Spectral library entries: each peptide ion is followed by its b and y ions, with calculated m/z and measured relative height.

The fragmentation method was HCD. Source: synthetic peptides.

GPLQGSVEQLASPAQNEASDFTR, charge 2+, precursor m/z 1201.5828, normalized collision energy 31
1235.565[100] "y11"
1322.597[65] "y12"
1393.634[64] "y13"
423.235[28] "y3"
1506.718[27] "y14"
396.224[21] "b4"
1763.819[20] "y16"
696.331[18] "y6"
939.417[15] "y8"
155.081[15] "b2"
1634.777[14] "y15"
268.166[13] "b3"
625.294[11] "y5"
175.119[10] "y1"
1067.475[10] "y9"
896.447[8] "b9"
1080.568[8] "b11"
825.374[8] "y7"
768.389[7] "b8"
538.262[7] "y4"
1138.512[6] "y10"
453.246[5] "b5"
639.346[5] "b7"
1167.600[5] "b12"
1009.531[4] "b10"
1949.920[4] "y18"
540.278[4] "b6"
697.321[4] "y13++"
276.167[4] "y2"
1862.888[3] "y17"
1864.904[3] "b19"

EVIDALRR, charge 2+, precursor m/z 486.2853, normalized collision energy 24
258.174[100] "y4++"
421.764[41] "y7++"
175.119[39] "y1"
229.118[33] "b2"
515.341[33] "y4"
797.452[29] "b7"
372.230[27] "y6++"
457.229[14] "b4"
743.452[13] "y6"
630.368[13] "y5"
315.688[10] "y5++"
444.304[4] "y3"
342.202[4] "b3"
331.220[3] "y2"
528.266[3] "b5"
641.350[1] "b6"

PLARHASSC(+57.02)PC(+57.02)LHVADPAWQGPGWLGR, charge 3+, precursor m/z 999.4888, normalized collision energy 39
1224.627[100] "y11"
619.282[24] "b11++"
1350.641[19] "b12"
490.740[18] "b9++"
742.399[17] "y7"
744.353[15] "b13++"
980.473[15] "b9"
1410.691[14] "y13"
175.119[11] "y1"
438.282[9] "b4"
1411.674[9] "b26++"
675.824[9] "b12++"
870.458[8] "y8"
1056.537[7] "y9"
646.378[7] "b6"
685.378[7] "y6"
886.920[7] "b16++"
211.144[6] "b2"
1339.654[6] "y12"
1237.557[6] "b11"
1509.760[6] "y14"
539.267[6] "b10++"
820.442[5] "b8"
733.410[5] "b7"
232.140[5] "y2"
575.341[4] "b5"
793.888[4] "b14++"
935.446[4] "b17++"
1127.574[4] "y10"
367.209[3] "b7++"
345.224[3] "y3"
1646.819[3] "y15"
588.325[2] "y5"
410.725[2] "b8++"
1077.526[2] "b10"
282.181[2] "b3"

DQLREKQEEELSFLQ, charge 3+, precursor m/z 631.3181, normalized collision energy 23
147.076[100] "y1"
816.897[57] "b13++"
873.439[50] "b14++"
260.160[20] "y2"
743.363[16] "b12++"
699.847[8] "b11++"
865.430[8] "y7"
643.305[4] "b10++"
244.093[3] "b2"
642.321[3] "b5"
513.278[2] "b4"
407.229[2] "y3"
578.783[1] "b9++"
357.177[1] "b3"
898.474[1] "b7"
770.416[1] "b6"
1156.559[1] "b9"
1027.517[1] "b8"
494.261[1] "y4"
1285.602[1] "b10"
1398.686[1] "b11"

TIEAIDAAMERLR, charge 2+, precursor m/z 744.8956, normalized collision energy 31
423.734[100] "y7++"
573.308[27] "y10++"
415.219[21] "b4"
215.139[19] "b2"
637.830[18] "y11++"
846.461[16] "y7"
175.119[16] "y1"
344.182[15] "b3"
444.304[10] "y3"
961.488[10] "y8"
643.330[6] "b6"
1314.672[6] "b12"
288.203[5] "y2"
1274.652[5] "y11"
481.248[5] "y8++"
694.372[4] "y12++"
1145.609[4] "y10"
775.424[4] "y6"
1201.588[4] "b11"
528.303[3] "b5"
704.387[3] "y5"
537.790[3] "y9++"
785.404[2] "b8"
714.367[1] "b7"
388.216[1] "y6++"

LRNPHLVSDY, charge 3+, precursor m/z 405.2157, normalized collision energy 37
618.347[100] "b5"
309.677[76] "b5++"
182.081[39] "y1"
366.219[27] "b6++"
384.235[20] "b3"
481.288[15] "b4"
270.192[7] "b2"
731.431[6] "b6"
415.753[4] "b7++"
459.269[3] "b8++"
297.108[2] "y2"
516.783[1] "b9++"

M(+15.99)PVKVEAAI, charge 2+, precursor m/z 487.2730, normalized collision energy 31
132.102[100] "y1"
203.139[48] "y2"
771.407[36] "b7"
842.444[29] "b8"
344.164[24] "b3"
386.207[23] "b7++"
245.095[18] "b2"
700.370[18] "b6"
826.503[15] "y8"
421.726[11] "b8++"
571.327[10] "b5"
729.451[9] "y7"
630.382[9] "y6"
472.259[6] "b4"
413.755[4] "y8++"
274.176[4] "y3"
350.689[3] "b6++"

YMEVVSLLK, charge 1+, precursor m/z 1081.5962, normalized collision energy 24
935.491[100] "b8"
460.313[82] "y4"
822.407[58] "b7"
622.291[52] "b5"
709.323[40] "b6"
658.450[35] "y6"
559.381[34] "y5"
373.281[24] "y3"
523.222[23] "b4"

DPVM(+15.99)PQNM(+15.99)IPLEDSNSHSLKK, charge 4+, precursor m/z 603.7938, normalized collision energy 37
677.852[100] "y12++"
459.191[75] "b4"
798.345[72] "b7"
147.113[70] "y1"
1144.559[63] "y10"
629.325[41] "y11++"
1015.517[35] "y9"
900.490[32] "y8"
312.155[29] "b3"
945.380[28] "b8"
1257.643[26] "y11"
572.783[25] "y10++"
213.087[20] "b2"
475.324[19] "y4"
452.237[19] "y12+++"
684.302[17] "b6"
275.208[16] "y2"
699.415[12] "y6"

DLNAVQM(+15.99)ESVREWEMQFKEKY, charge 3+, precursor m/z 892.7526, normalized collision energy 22
1082.495[100] "y16++"
414.198[62] "b4"
1132.030[54] "y17++"
1167.548[39] "y18++"
343.161[32] "b3"
513.267[28] "b5"
1018.466[24] "y15++"
880.427[21] "y13++"
182.081[19] "y1"
229.118[17] "b2"
310.176[16] "y2"
787.377[16] "y11++"
852.388[13] "b14++"
439.219[10] "y3"

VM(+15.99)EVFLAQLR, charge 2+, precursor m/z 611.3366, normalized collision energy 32
747.451[100] "y6"
975.562[98] "y8"
376.154[54] "b3"
846.520[44] "y7"
247.111[40] "b2"
600.383[33] "y5"
487.299[30] "y4"
175.119[9] "y1"
416.262[8] "y3"
475.222[8] "b4"
288.203[5] "y2"
561.802[3] "y9++"
1122.598[3] "y9"
622.291[1] "b5"
374.229[1] "y6++"
735.375[1] "b6"
806.412[1] "b7"